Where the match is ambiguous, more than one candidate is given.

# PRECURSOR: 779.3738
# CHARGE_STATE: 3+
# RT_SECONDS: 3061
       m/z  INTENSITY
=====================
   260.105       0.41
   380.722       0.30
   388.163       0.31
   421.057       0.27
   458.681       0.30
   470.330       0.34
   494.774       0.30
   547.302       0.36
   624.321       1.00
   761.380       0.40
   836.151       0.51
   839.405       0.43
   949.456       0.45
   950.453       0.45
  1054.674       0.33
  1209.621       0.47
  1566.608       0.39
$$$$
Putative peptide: MQQLSAGGGPAEFLSTHPGHGTR
Probability: 0.90
Alternative assignments: -
Modifications: none
Calculated monoisotopic mass: 2335.1128 Da
Bond coverage: 6 of 22
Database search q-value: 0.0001
Source protein: Putative Peptidase M48, Ste24p (NITMOv2_0851, A0A0K2G8I6)
Protein positions: 235-257
Species: Nitrospira moscoviensis
Stretches of unproven order: M1-Q2, L4-A6, G7-L14, S15-T16, P18-R23
Explained peaks: 260.11 [b2], 388.16 [b3], 624.32 [y6], 761.38 [y7], 839.41 [y17++], 949.46 [y9], 950.45 [y9 isotope]

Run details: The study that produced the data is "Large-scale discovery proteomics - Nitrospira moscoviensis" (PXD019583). Sample organism: Nitrospira moscoviensis. Recorded for this sample: run type: fraction series; strain: M-1; genome: NZ_CP011801.1; material: cells; medium: NOB mineral salts medium with nitrite; setting: membrane bioreactor, steady state; extract: soluble protein fraction, high pH reversed-phase fractionated; fraction: high pH fraction 7. Digestion of the proteins employed trypsin. Instrument: Q Exactive.